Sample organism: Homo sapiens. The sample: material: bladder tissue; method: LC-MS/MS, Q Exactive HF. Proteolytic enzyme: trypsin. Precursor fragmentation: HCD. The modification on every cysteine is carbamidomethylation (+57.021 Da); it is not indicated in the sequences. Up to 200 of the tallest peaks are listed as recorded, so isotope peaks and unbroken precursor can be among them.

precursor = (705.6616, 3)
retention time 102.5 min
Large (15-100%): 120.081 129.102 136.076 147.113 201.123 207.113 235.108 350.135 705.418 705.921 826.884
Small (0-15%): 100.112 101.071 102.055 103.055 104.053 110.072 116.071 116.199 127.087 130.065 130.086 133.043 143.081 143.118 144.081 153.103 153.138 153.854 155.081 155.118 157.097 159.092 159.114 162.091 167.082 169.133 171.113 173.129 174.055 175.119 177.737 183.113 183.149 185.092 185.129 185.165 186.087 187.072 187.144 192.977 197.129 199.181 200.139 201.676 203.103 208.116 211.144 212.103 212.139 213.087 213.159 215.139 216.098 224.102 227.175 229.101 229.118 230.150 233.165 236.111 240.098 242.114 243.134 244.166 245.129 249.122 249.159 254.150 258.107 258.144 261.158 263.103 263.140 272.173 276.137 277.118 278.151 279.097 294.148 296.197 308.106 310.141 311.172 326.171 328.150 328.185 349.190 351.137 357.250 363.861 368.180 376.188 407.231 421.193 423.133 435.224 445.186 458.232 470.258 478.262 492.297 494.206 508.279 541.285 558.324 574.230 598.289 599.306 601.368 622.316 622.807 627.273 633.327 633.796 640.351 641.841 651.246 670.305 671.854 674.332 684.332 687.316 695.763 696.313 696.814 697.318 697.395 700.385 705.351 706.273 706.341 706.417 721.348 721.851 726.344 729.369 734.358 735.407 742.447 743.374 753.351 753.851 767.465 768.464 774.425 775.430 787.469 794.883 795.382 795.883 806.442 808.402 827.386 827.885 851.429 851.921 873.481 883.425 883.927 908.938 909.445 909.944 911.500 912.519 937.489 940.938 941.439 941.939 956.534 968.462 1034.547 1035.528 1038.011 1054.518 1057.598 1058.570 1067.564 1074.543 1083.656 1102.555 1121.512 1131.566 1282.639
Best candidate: SFDIFCDVGHMALNTLM(ox)K
Confidence: 99%
Modifications: oxidation on M17; Calculated monoisotopic mass: 2113.9635 Da; Error: -0.3 ppm; Cleavages seen: 13 of 17; Protein match: Cytochrome P450 4B1 (CYP4B1, P13584); Position in protein: 177-194; Taxon: Homo sapiens; Measured neutral mass: 2113.963 Da
Annotation:
| m/z | ion |
|---|---|
| 207.113 | a2+ |
| 120.081 | imm. F |
| 350.135 | b3+ |
| 235.108 | b2+ |
| 129.102 | y1-H2O+ |
| 201.123 | internal DI-CO |
| 826.884 | y14++ |
| 147.113 | y1+ |
| 827.386 | y14++ isotope |
| 909.445 | y16-CH4SO++ isotope |
| 423.133 | internal FCD |
| 294.148 | y2+ |
| 941.439 | y16++ isotope |
| 794.883 | y14-CH4SO++ |
| 753.851 | y13++ isotope |
| 130.086 | y1-NH3+ |
| 208.116 | a2+ isotope |
| 277.118 | y2-NH3+ |
| 230.150 | y2-CH4SO+ |
| 908.938 | y16-CH4SO++ |
| 351.137 | b3+ isotope |
| 261.158 | internal IF |
| 110.072 | imm. H |
| 940.938 | y16++ |
| 1131.566 | y10+ |
| 827.885 | y14++ 2nd isotope |
| 753.351 | y13++ |
| 795.382 | y14-CH4SO++ isotope |
| 215.139 | internal TL |
| 229.118 | internal DI |
| 263.103 | internal FD |
| 795.883 | y14-CH4SO++ 2nd isotope |
| 233.165 | internal IF-CO |
| 721.851 | y13-CH4SO++ isotope |
| 909.944 | y16-CH4SO++ 2nd isotope |
| 941.939 | y16++ 2nd isotope |
| 216.098 | internal NT |
| 883.927 | y15++ isotope |
| 742.447 | y7-CH4SO+ |
| 806.442 | y7+ |
| 721.348 | y13-CH4SO++ |
| 735.407 | y6+ |
| 133.043 | imm. C(cam) |
| 937.489 | y8+ |
| 104.053 | imm. M |
| 558.324 | y5-CH4SO+ |
| 157.097 | internal VG |
| 851.429 | y15-CH4SO++ |
| 1074.543 | y9+ |
| 407.231 | y3+ |
| 508.279 | y4+ |
| 197.129 | internal TL-H2O |
| 376.188 | internal FDI |
| 308.106 | internal FC |
| 1067.564 | y10-CH4SO+ |
| 883.425 | y15++ |
| 236.111 | b2+ isotope |
| 276.137 | y2-H2O+ |
| 873.481 | y8-CH4SO+ |
| 421.193 | internal IFC |
| 187.144 | internal TL-CO |
| 185.129 | internal AL |
| 684.332 | p-CH4SO+++ |